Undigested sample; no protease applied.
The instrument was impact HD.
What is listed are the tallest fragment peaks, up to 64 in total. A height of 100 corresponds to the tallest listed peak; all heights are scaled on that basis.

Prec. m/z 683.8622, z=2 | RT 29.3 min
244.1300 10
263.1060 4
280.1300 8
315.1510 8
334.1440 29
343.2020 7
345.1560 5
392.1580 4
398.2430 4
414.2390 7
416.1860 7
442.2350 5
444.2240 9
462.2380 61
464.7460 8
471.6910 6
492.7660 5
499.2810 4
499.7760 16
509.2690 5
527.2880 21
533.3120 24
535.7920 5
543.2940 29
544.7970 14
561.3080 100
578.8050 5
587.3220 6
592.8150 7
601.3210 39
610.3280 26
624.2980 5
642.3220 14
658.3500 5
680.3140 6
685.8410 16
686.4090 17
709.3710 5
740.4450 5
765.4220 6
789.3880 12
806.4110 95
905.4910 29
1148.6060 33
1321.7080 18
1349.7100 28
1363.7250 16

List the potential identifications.
- FADKVPKTAENF (firm, 99%)

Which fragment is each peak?
* 280.13 = y2
* 709.37 = y6
* 806.41 = y7
* 905.49 = y8
* 1148.61 = y10
* 610.33 = y11(2+)
* 334.14 = b3
* 462.24 = b4
* 561.31 = b5
* 658.35 = b6
* 601.32 = b11(2+)
* 263.11 = y2-17
* 789.39 = y7-17
* 444.22 = b4-18
* 543.29 = b5-18
* 535.79 = b10-17(2+)
* 592.82 = b11-17(2+)
* 533.31 = a5
* 244.13 = internal DK
* 343.20 = internal DKV
* 398.24 = internal PKTA
* 414.24 = internal ADKV
* 416.19 = internal TAEN
* 527.29 = internal PKTAE

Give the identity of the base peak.
The peak at m/z 561.3080 is assigned to b5, which represents the first 5 residues (FADKV), charge 1+.

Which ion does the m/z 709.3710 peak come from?
m/z 709.3710 is due to y6, that is, the last 6 residues (KTAENF), charge 1+.

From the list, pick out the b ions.
b3, b4, b5, b6 and b11.

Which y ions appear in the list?
y2, y6, y7, y8, y10 and y11.